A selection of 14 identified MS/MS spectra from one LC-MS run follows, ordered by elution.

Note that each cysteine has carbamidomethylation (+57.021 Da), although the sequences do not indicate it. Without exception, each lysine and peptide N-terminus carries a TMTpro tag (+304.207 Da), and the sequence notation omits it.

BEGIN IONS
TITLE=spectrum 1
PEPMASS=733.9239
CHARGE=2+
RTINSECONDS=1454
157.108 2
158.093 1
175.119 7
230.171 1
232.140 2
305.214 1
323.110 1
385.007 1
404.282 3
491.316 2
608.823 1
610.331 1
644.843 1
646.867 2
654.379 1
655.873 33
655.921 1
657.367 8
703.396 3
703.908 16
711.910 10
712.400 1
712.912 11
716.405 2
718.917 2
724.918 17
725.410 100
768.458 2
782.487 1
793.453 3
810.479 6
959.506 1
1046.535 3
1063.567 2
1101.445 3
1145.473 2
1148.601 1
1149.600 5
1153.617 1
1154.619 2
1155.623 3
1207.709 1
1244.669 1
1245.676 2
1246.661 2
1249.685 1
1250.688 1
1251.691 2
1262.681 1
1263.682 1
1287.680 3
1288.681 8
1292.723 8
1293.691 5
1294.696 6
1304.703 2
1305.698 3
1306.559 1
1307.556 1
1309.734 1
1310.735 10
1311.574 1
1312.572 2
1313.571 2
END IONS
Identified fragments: 725.410 p-NH3²⁺, 724.918 p-H2O²⁺, 657.367 y6, 1292.723 b9, 175.119 y1, 810.479 b4, 793.453 b4-NH3, 404.282 b1, 1046.535 y9-NH3, 646.867 b9²⁺, 232.140 y2, 157.108 y1-H2O, 491.316 b2, 1063.567 y9, 158.093 y1-NH3, 654.379 b3, 782.487 a4, 305.214 whole tag, 959.506 y8-NH3
Best candidate: VSYRPTQVGR, probability 99%
Source protein: Tenascin-R (Tnr, Q8BYI9)
Position in protein: 896-905

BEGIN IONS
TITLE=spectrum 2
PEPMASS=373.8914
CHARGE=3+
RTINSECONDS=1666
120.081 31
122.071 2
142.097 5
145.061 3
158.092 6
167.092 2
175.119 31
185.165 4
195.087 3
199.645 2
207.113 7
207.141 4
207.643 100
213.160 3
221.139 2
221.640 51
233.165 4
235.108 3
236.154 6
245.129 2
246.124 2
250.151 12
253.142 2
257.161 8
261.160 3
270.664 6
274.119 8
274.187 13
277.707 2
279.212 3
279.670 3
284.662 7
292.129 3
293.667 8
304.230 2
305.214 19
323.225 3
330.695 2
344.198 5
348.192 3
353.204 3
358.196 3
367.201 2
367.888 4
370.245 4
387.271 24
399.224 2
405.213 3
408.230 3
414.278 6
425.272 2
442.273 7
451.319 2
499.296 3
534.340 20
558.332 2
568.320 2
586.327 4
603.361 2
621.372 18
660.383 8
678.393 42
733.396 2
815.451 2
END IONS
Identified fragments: 221.640 b1²⁺, 678.393 y6, 175.119 y1, 120.081 imm(F), 387.271 y3, 534.340 y4, 305.214 whole tag, 621.372 y5, 274.187 y2, 250.151 b2²⁺, 257.161 y2-NH3, 293.667 b3²⁺, 660.383 y6-H2O, 274.119 GSF-H2O internal, 442.273 b1, 284.662 b3-H2O²⁺, 207.113 SF-CO internal, 414.278 a1, 158.092 y1-NH3, 233.165 FL-CO internal, 185.165 LV-CO internal, 586.327 b3, 367.888 p-H2O³⁺, 370.245 y3-NH3, 261.160 FL internal, 235.108 SF internal, 358.196 b4-H2O²⁺, 292.129 GSF internal, 213.160 LV internal, 145.061 GS internal, 499.296 b2, 348.192 SFL internal, 405.213 GSFL internal, 367.201 b4²⁺, 568.320 b3-H2O, 603.361 y5-H2O, 733.396 b4, 558.332 a3, 330.695 y6-H2O²⁺
Best candidate: HGSFLVR, probability 99%
Source protein: Tyrosine-protein phosphatase non-receptor type 11 (Ptpn11, P35235)
Position in protein: 132-138

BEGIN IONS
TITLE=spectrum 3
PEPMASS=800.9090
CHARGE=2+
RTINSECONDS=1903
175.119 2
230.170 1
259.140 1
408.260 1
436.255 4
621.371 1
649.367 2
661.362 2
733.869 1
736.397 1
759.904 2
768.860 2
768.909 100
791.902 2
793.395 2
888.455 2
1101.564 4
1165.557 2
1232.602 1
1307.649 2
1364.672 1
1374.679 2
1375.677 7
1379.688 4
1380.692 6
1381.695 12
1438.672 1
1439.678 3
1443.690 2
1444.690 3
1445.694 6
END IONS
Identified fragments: 768.909 p-CH4SO²⁺, 1101.564 y13-CH4SO, 436.255 b1, 175.119 y1, 1165.557 y13, 1307.649 b12-H2O, 888.455 y10-CH4SO, 649.367 b4, 661.362 y7, 791.902 p-H2O²⁺, 259.140 y2-NH3, 621.371 a4, 736.397 b5, 408.260 a1
Best candidate: MGGVSGM(ox)AGLGSTR, probability 90%
Source protein: Mediator of RNA polymerase II transcription subunit 4 (Med4, Q9CQA5)
Position in protein: 14-27

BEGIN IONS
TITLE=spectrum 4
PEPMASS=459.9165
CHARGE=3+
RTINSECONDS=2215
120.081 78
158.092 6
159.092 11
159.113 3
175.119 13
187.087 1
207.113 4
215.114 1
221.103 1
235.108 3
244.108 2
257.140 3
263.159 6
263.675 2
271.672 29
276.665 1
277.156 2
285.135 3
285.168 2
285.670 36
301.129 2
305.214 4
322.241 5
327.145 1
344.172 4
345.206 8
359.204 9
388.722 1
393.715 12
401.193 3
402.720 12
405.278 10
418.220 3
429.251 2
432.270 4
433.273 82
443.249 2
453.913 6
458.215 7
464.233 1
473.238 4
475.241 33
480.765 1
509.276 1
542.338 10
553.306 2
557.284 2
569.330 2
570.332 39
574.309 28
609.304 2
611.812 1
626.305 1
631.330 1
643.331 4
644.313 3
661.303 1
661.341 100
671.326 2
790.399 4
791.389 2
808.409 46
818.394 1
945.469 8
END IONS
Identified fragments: 661.341 y6, 433.273 b1, 120.081 imm(F), 808.409 y7, 570.332 b2, 285.670 b2²⁺, 475.241 y4, 574.309 y5, 175.119 y1, 402.720 b4²⁺, 393.715 b4-H2O²⁺, 159.092 imm(W), 542.338 a2, 405.278 a1, 359.204 b3²⁺, 945.469 y8, 458.215 y4-NH3, 158.092 y1-NH3, 453.913 p-H2O³⁺, 790.399 y7-H2O, 344.172 y2-NH3, 643.331 y6-H2O, 473.238 y8²⁺, 207.113 FS-CO internal, 305.214 whole tag, 285.135 HF internal, 235.108 FS internal, 418.220 y3, 644.313 y6-NH3, 257.140 HF-CO internal, 401.193 y3-NH3, 244.108 GW internal, 301.129 GGW internal, 557.284 y5-NH3, 277.156 b2-NH3²⁺, 443.249 b5-H2O²⁺, 553.306 b2-NH3, 791.389 y7-NH3, 509.276 b7²⁺, 480.765 b6²⁺, 276.665 b2-H2O²⁺, 464.233 y8-H2O²⁺
Best candidate: QHFSVGGWR, probability 99%
Source protein: (E3-independent) E2 ubiquitin-conjugating enzyme UBE2O (Ube2o, Q6ZPJ3)
Position in protein: 1126-1134

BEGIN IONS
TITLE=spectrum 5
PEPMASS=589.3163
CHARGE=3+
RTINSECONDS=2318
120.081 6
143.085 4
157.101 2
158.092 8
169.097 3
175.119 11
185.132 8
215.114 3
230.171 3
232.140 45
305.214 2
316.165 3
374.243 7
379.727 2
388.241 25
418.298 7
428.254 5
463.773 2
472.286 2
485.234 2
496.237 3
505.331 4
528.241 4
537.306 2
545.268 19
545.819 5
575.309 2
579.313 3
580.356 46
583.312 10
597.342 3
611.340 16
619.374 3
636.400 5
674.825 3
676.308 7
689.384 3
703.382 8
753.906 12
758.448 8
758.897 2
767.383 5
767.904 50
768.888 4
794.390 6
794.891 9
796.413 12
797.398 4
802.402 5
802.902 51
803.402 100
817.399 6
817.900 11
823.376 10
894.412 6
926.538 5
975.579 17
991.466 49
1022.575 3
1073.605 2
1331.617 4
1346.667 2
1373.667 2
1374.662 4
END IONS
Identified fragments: 767.904 b11²⁺, 991.466 y9, 232.140 y2, 388.241 b4²⁺, 545.268 y5, 611.340 b8²⁺, 796.413 b12²⁺, 175.119 y1, 823.376 y7, 583.312 p-H2O³⁺, 758.448 b4-NH3, 158.092 y1-NH3, 703.382 b10²⁺, 418.298 b1, 676.308 y6, 120.081 imm(F), 894.412 y8, 545.819 b7²⁺, 926.538 b6-NH3, 428.254 b5-NH3²⁺, 1331.617 y12-NH3, 505.331 b2, 528.241 y5-NH3, 215.114 y2-NH3, 316.165 PAF internal, 496.237 y9²⁺, 674.825 y12²⁺, 619.374 b3, 169.097 PA internal, 305.214 whole tag, 472.286 b6²⁺, 379.727 b4-NH3²⁺, 537.306 b7-NH3²⁺, 758.897 b11-H2O²⁺, 1073.605 b7-NH3, 463.773 b6-NH3²⁺
Best candidate: LSNRPAFMPSEGR, probability 99%

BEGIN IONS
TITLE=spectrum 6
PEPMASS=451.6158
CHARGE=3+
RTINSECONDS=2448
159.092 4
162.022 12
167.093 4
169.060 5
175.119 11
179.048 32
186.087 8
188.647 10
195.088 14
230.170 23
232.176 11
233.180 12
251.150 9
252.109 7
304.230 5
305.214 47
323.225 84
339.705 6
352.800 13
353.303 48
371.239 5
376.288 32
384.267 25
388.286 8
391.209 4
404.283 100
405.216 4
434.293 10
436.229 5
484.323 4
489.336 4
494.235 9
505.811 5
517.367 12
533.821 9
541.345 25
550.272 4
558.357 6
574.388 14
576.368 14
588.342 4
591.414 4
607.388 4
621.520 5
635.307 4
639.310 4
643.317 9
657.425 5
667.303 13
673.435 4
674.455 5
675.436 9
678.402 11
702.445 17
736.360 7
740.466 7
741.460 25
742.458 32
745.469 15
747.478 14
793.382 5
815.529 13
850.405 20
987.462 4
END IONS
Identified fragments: 305.214 whole tag, 541.345 y5, 576.368 b3, 175.119 y1, 678.402 y6, 675.436 b4, 339.705 y6²⁺, 558.357 b3-H2O, 657.425 b4-H2O, 371.239 y3, 489.336 b2, 484.323 y4
Best candidate: ALSVHGLPVR, probability 90%
Source protein: Ribosomal oxygenase 1 (Riox1, Q9JJF3)
Position in protein: 482-491

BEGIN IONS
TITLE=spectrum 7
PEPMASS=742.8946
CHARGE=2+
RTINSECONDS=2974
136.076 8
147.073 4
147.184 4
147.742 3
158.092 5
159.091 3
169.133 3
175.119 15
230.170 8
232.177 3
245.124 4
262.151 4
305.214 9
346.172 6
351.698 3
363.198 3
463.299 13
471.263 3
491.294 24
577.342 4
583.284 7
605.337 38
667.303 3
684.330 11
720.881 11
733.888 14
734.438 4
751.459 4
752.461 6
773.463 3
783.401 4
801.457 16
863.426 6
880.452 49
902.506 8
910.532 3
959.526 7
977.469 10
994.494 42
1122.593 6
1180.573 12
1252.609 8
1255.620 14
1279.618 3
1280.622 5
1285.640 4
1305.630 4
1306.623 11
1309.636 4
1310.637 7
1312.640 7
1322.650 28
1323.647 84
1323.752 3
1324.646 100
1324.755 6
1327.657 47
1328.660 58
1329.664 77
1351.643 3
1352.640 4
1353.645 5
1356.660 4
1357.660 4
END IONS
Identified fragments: 880.452 y8, 994.494 y9, 605.337 b2, 491.294 b1, 801.457 b4, 175.119 y1, 733.888 p-H2O²⁺, 463.299 a1, 684.330 y6, 977.469 y9-NH3, 305.214 whole tag, 136.076 imm(Y), 902.506 b5, 583.284 y5, 959.526 b6, 1122.593 b7, 863.426 y8-NH3, 346.172 y3-NH3, 158.092 y1-NH3, 245.124 y2-NH3, 262.151 y2, 577.342 a2, 783.401 y7, 773.463 a4, 363.198 y3, 667.303 y6-NH3, 159.091 imm(W)
Best candidate: WNPVTGYTSR, probability 99%
Source protein: Tectonin beta-propeller repeat-containing protein 1 (Tecpr1, Q80VP0)
Position in protein: 834-843

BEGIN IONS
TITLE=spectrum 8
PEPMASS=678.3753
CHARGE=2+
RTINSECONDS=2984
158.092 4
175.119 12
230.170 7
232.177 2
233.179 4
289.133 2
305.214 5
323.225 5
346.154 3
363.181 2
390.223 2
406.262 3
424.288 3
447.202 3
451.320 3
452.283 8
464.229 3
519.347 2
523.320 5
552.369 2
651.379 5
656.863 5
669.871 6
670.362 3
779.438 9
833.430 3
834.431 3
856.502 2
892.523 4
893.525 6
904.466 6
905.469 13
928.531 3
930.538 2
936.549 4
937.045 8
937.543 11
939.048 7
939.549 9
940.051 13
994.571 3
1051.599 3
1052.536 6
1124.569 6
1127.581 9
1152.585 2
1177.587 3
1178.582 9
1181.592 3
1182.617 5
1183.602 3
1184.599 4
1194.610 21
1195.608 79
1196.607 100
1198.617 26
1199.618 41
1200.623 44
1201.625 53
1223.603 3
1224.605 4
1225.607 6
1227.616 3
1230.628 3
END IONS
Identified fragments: 175.119 y1, 779.438 b4, 452.283 b1, 904.466 y8, 523.320 b2, 305.214 whole tag, 651.379 b3, 158.092 y1-NH3, 892.523 b5, 447.202 y4-NH3, 424.288 a1, 346.154 y3-NH3, 464.229 y4, 833.430 y7, 363.181 y3, 289.133 y2-NH3
Best candidate: FAQQITGMR, probability 90%
Source protein: Ras-related protein Rab-12 (Rab12, P35283)
Position in protein: 172-180

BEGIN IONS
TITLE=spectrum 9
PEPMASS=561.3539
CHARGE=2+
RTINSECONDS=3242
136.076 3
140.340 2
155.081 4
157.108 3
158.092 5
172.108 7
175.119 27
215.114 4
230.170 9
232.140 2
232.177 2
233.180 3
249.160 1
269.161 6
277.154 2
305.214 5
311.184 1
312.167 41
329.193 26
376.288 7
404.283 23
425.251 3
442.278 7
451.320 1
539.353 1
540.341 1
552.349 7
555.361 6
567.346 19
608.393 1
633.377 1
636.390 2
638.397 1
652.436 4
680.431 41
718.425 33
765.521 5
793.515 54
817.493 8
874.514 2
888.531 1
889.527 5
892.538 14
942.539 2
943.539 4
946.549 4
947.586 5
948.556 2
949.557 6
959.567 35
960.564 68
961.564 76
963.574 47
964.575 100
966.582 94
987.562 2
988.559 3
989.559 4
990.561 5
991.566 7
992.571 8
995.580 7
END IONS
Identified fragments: 793.515 b4, 680.431 b3, 312.167 y3-NH3, 718.425 y6, 175.119 y1, 329.193 y3, 404.283 b1, 567.346 b2, 442.278 y4, 376.288 a1, 552.349 p-H2O²⁺, 555.361 y5, 947.586 b6, 158.092 y1-NH3, 305.214 whole tag, 765.521 a4, 652.436 a3, 215.114 y2-NH3, 425.251 y4-NH3, 136.076 imm(Y), 157.108 y1-H2O, 232.140 y2, 539.353 a2, 311.184 y3-H2O
Best candidate: VYLLPGR, probability 99%
Source protein: Protein piccolo (Pclo, Q9QYX7)
Position in protein: 4662-4668

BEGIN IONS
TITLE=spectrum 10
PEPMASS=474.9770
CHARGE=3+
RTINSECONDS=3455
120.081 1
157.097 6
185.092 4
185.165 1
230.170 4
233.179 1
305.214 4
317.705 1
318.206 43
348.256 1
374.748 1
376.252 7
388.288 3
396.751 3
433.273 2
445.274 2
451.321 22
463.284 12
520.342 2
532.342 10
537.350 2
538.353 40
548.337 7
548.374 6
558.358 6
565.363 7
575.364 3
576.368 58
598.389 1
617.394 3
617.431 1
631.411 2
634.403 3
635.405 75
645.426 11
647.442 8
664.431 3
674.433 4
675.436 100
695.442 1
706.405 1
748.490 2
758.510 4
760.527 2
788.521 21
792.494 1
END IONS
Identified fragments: 675.436 b4, 635.405 y3, 576.368 b3, 318.206 y3²⁺, 538.353 y2, 451.321 y1, 788.521 b5, 463.284 b2, 647.442 a4, 376.252 b1, 157.097 PS-CO internal, 558.358 b3-H2O, 548.374 a3, 185.092 PS internal, 305.214 whole tag, 617.394 y3-H2O, 520.342 y2-H2O, 748.490 y4, 760.527 a5, 445.274 b2-H2O, 374.748 y4²⁺, 348.256 a1
Best candidate: ASLVIPSK, probability 99%

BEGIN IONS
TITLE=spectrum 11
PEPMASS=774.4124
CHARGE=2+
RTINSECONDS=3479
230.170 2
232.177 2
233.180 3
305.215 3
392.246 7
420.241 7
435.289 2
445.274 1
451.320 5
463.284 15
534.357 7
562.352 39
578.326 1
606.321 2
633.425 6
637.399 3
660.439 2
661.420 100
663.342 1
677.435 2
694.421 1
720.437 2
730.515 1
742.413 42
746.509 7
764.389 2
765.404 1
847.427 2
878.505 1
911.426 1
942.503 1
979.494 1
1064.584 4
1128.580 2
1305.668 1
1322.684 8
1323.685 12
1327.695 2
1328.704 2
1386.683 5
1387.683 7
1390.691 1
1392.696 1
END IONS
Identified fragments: 742.413 p-CH4SO²⁺, 392.246 a1, 420.241 b1, 451.320 y1, 1064.584 y6-CH4SO, 637.399 y2, 305.215 whole tag, 764.389 b4, 1128.580 y6, 720.437 y3-CH4SO, 847.427 b5-CH4SO, 606.321 b2, 911.426 b5, 663.342 b3, 765.404 p-H2O²⁺, 878.505 y5-CH4SO, 578.326 a2, 942.503 y5
Best candidate: DWGTM(ox)WK, probability 90%
Source protein: Dedicator of cytokinesis protein 4 (Dock4, P59764)
Position in protein: 95-101

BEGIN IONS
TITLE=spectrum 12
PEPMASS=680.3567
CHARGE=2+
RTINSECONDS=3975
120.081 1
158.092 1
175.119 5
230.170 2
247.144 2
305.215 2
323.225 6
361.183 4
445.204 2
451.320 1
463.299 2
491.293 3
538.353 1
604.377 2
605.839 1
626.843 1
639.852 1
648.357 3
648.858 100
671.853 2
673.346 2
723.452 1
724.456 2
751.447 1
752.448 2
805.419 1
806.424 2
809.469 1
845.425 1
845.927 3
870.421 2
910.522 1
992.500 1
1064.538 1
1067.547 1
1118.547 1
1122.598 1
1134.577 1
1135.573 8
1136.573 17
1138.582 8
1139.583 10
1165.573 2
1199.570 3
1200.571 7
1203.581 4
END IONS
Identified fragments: 175.119 y1, 648.357 p-CH4SO²⁺, 491.293 b1, 604.377 b2, 463.299 a1, 671.853 p-NH3²⁺, 305.215 whole tag, 120.081 imm(F), 723.452 a3, 751.447 b3, 805.419 y7-CH4SO, 158.092 y1-NH3
Best candidate: WLFGTM(ox)ER, probability 90%
Source protein: Choline/ethanolamine kinase (Chkb, O55229)
Position in protein: 187-194

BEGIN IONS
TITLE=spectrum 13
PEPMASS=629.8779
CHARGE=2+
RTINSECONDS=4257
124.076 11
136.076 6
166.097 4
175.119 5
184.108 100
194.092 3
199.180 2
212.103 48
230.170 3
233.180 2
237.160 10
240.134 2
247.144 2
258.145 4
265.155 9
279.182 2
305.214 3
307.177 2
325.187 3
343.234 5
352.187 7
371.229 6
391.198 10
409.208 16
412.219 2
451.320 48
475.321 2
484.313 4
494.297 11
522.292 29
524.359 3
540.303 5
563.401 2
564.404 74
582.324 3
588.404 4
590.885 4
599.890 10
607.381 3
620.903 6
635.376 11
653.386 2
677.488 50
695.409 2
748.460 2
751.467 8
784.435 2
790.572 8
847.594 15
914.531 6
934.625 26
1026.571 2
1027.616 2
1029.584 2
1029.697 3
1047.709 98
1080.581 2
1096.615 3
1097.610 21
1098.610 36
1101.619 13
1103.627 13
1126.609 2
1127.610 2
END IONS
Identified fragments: 751.467 b4, 136.076 imm(Y), 914.531 b5, 175.119 y1, 588.404 b3, 305.214 whole tag, 784.435 y6, 475.321 b2, 1027.616 b6
Best candidate: GILYYIGR, probability 90%
Source protein: Melanoma-associated antigen E1 (Magee1, Q6PCZ4)
Position in protein: 731-738

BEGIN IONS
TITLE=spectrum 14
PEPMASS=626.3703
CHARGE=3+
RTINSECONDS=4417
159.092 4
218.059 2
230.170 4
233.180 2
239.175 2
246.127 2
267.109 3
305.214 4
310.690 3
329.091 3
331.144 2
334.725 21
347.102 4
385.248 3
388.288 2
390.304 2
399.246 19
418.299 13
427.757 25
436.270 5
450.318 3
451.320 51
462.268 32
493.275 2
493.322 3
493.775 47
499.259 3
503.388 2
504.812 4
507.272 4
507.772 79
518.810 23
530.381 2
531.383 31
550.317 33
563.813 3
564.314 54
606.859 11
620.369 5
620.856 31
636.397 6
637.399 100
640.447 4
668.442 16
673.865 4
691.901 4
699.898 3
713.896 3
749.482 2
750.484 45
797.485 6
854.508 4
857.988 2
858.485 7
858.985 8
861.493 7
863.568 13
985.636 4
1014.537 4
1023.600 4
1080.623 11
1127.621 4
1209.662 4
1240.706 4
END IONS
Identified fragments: 637.399 y2, 507.772 b6²⁺, 564.314 b7²⁺, 451.320 y1, 750.484 y3, 531.383 b2, 620.856 b8²⁺, 427.757 b5²⁺, 334.725 b3²⁺, 399.246 b4²⁺, 668.442 b3, 418.299 b1, 863.568 y4, 1080.623 y6, 797.485 b4, 620.369 p-H2O³⁺, 1023.600 y5, 347.102 EGC internal, 640.447 a3, 1127.621 b7, 1209.662 y7, 1240.706 b8, 673.865 y8²⁺, 159.092 imm(W), 305.214 whole tag, 854.508 b5, 1014.537 b6, 713.896 b9²⁺, 329.091 EGC-H2O internal, 310.690 y2-NH3²⁺, 267.109 HE internal, 390.304 a1, 331.144 GCL internal, 503.388 a2, 218.059 GC internal
Best candidate: LIHEGCLLWK, probability 99%
Source protein: Rho guanine nucleotide exchange factor 2 (Arhgef2, Q60875)
Position in protein: 474-483

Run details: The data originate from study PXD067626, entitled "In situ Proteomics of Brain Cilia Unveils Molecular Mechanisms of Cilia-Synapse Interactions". organism=Mus musculus. The proteins were cleaved with trypsin. For these spectra the fragmentation method was HCD.